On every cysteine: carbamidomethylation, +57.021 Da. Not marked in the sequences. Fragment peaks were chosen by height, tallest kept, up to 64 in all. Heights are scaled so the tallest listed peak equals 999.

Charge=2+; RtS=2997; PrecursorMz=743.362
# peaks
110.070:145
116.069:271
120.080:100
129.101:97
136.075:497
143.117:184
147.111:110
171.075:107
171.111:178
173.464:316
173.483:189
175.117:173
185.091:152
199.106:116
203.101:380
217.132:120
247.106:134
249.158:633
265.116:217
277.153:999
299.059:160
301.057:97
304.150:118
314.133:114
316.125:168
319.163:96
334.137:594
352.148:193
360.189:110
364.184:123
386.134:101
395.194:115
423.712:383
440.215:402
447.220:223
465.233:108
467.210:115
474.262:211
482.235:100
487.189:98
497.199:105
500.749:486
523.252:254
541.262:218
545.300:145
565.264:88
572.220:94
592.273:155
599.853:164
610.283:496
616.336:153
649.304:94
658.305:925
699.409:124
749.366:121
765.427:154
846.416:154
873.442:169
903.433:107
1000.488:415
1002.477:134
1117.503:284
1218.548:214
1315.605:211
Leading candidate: GIPTDEEQAAGLER (almost certain)
Chemical formula: C61H100N18O25; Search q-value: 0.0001; Protein: Cytochrome c oxidase subunit 5B, mitochondrial (H4Q32_009627, A0ABQ8M5G2); Position in protein: 33-46
Peaks accounted for:
175.117	y1
474.262	y4
545.300	y5
616.336	y6
873.442	y8
1002.477	y9
1117.503	y10
1218.548	y11
1315.605	y12
658.305	y12++
171.111	b2
364.184	y7-NH3++
649.304	y12-H2O++
143.117	a2
314.133	internal PTD

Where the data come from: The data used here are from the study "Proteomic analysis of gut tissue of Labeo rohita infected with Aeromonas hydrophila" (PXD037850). In terms of species, the sample is from Labeo rohita. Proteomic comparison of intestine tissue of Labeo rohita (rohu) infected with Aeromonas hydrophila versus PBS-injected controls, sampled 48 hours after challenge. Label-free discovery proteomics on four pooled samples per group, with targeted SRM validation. Sample conditions: material: intestine tissue; treatment: vehicle (PBS injection); time: 48 hours post infection. The digesting enzyme was trypsin. Which instrument and fragmentation? Orbitrap Fusion and HCD.